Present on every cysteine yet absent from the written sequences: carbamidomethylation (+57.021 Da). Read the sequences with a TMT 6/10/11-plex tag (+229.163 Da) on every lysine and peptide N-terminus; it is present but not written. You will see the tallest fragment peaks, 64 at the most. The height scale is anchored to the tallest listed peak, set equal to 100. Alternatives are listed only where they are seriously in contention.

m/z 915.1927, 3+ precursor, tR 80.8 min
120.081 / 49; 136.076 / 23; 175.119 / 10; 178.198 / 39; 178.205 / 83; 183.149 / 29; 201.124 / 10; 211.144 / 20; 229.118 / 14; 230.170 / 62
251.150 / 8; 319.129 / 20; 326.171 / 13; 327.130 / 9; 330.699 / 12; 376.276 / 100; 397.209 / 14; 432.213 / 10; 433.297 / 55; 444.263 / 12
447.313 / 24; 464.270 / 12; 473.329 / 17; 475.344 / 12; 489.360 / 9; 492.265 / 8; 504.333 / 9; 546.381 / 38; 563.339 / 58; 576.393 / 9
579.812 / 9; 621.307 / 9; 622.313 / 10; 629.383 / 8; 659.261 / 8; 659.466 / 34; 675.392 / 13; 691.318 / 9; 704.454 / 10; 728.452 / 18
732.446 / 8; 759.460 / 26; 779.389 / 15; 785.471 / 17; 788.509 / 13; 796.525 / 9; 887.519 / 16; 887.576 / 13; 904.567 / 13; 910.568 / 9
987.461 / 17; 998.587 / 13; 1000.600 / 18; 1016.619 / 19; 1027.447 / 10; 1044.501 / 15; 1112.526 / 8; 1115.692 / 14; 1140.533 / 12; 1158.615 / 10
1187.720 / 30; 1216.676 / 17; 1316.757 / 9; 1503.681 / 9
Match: AYVPVQLSEVGQQVEVELLGK (confidence 0.99)
Elemental formula: C119[13C]8H209N27[15N]2O37 | Theoretical neutral mass: 2742.5573 Da | Backbone bonds with an ion: 14 of 20 | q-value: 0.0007 | Source protein: Dimethylglycine dehydrogenase, mitochondrial (Dmgdh, Q9DBT9) | Measured neutral mass: 2742.556 Da | Stretches of unproven order: A1-Y2, P4-V5, S8-E9, V10-Q13
Fragment ions: 376.276: y(1), 433.297: y(2), 546.381: y(3), 659.466: y(4), 788.509: y(5), 887.576: y(6), 1016.619: y(7), 1115.692: y(8), 464.270: b(2), 563.339: b(3), 759.460: b(5), 887.519: b(6), 1000.600: b(7), 1216.676: b(9), 136.076: immonium Y, 230.170: intact tag

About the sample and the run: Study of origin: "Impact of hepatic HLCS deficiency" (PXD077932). Sample organism: Mus musculus. Experimental condition: run type: fraction series; material: liver; genotype: Hlcs floxed; time: 24 h fasted; tmt mix: eGFP-injected control and iCre-injected Hlcs liver knockout; fraction: 8. Protein cleavage by trypsin. Acquisition details: instrument Orbitrap Fusion Lumos, fragmentation HCD.